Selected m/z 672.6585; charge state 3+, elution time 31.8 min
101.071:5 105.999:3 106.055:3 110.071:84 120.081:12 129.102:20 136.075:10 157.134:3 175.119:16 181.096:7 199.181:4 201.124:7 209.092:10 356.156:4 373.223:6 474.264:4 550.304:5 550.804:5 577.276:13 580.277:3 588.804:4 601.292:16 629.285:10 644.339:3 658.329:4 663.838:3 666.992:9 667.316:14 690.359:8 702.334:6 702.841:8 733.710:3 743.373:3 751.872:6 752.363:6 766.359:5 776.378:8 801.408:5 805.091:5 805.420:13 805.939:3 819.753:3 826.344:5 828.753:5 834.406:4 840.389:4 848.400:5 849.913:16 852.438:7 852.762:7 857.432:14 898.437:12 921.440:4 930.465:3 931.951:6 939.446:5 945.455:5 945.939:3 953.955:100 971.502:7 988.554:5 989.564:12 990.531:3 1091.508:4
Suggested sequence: HT[Dehydrated]PFFNNYRPQFYFR
Estimated probability: 0.85
Other contenders: something else [0.15]
Mods: dehydration on T2
Calculated monoisotopic mass: 2014.9591 Da
Precursor mass error: -2.7 ppm
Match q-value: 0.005
Organism: Akkermansia muciniphila
Precursor neutral mass: 2014.954 Da
Fragment matches: y1 +R = 175.119, y6 = 857.432, y8²⁺ +YR = 588.804, y10²⁺ +NN = 702.841, y11²⁺ +F = 776.378, y12²⁺ +F = 849.913, y13²⁺ +P = 898.437, b7 = 840.389, b9²⁺ +YR = 580.277, b12²⁺ +PQF = 766.359, b14²⁺ +YF = 921.440, prec-NH3³⁺ = 666.992, imm Q = 101.071, imm H = 110.071, imm F = 120.081, imm Y = 136.075

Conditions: Species of origin: Akkermansia muciniphila ATCC BAA-835. Recorded for this sample: strain: MucT (ATCC BAA-835); material: cells; medium: basal medium; treatment: vehicle control; time: 21 h. The proteins underwent trypsin digestion. Acquisition details: instrument Orbitrap Exploris 480, fragmentation HCD.